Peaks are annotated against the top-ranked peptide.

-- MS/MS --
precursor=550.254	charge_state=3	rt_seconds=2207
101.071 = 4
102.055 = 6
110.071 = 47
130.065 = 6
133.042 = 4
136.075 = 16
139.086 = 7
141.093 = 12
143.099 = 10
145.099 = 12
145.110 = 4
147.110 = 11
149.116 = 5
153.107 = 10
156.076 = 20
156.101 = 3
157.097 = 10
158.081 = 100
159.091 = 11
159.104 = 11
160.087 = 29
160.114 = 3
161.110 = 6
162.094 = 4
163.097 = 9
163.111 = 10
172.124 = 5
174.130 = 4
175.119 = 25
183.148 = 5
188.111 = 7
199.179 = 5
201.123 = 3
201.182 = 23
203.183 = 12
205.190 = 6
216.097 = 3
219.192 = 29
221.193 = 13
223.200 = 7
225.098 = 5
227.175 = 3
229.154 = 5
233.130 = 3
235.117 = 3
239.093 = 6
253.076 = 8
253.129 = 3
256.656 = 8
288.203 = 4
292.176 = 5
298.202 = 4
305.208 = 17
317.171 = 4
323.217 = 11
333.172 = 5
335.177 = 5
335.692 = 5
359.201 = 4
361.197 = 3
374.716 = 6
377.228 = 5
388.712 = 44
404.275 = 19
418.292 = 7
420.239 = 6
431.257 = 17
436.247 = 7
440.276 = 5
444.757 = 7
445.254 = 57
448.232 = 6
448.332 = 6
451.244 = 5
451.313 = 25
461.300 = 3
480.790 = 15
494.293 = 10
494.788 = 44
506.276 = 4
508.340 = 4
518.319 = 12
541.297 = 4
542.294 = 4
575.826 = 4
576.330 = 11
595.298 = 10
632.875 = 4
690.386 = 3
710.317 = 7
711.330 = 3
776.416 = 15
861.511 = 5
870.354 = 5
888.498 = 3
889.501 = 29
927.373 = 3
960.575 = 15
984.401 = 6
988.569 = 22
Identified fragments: {"175.119": "y1", "361.197": "y2", "448.232": "y3", "595.298": "y4", "710.317": "y5", "870.354": "y6", "927.373": "y7", "984.401": "y8", "404.275": "b1", "518.319": "b2", "133.042": "imm. C(cam)", "159.091": "imm. W"}
Peptide: [iTRAQ8plex]-VNM[Oxidation]GGC[Carbamidomethyl]DFSWR
Reliability: 90%
Molecular formula: C63[13C]7H105N20[15N]O21S2 | Bond coverage: 10 of 10 | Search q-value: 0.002 | Observed mass: 1647.740 Da | Residues the ladder does not order: none

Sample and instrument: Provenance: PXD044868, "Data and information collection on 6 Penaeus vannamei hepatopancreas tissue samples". The sample analysed here came from Penaeus vannamei. Conditions of this sample: material: hepatopancreas; treatment: white spot syndrome virus infection; time: 12 h post infection. Cleaved with trypsin. Acquired on Q Exactive HF.